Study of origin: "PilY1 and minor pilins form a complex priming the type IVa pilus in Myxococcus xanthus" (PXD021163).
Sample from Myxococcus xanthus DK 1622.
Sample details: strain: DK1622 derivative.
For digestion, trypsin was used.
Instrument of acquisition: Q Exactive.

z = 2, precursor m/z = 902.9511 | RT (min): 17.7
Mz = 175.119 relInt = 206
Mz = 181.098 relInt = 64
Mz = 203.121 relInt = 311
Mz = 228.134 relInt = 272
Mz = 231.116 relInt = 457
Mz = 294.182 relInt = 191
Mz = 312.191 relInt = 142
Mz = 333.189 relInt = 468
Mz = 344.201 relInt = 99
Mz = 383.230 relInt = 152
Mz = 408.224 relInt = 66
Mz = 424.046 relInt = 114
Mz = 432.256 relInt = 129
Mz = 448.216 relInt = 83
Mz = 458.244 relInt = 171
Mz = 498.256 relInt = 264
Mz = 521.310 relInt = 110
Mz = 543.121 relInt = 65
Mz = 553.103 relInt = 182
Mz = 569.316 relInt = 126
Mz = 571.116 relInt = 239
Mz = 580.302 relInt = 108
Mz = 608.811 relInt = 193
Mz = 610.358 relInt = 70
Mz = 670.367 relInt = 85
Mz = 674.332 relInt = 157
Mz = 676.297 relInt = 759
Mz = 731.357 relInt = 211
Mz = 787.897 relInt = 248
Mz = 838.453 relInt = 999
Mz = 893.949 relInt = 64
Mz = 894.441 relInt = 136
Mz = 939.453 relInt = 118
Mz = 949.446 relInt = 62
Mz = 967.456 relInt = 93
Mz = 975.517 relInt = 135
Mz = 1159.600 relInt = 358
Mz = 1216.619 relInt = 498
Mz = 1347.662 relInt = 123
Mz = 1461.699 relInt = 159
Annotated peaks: y1 (175.119) | y4 (432.256) | y5 (569.316) | y6 (670.367) | y8 (838.453) | y9 (975.517) | y11 (1159.600) | y11++ (580.302) | y12 (1216.619) | y12++ (608.811) | y13 (1347.662) | y13++ (674.332) | y14 (1461.699) | y14++ (731.357) | y15++ (787.897) | b2 (231.116) | b3 (344.201) | b4 (458.244) | b9 (967.456) | b9-H2O (949.446) | a2 (203.121) | a9 (939.453) | p-H2O++ (893.949) | p-NH3++ (894.441) | IN internal (228.134)
Peptide call: MVINMGPSHPATHGTVR
Confidence: confident
Other candidates: none
Chemical formula: C76H125N25O22S2
Theoretical neutral mass: 1803.8872 Da
Matched intensity: 65%
Cleavages seen: 11 of 16
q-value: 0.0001
Species: Myxococcus xanthus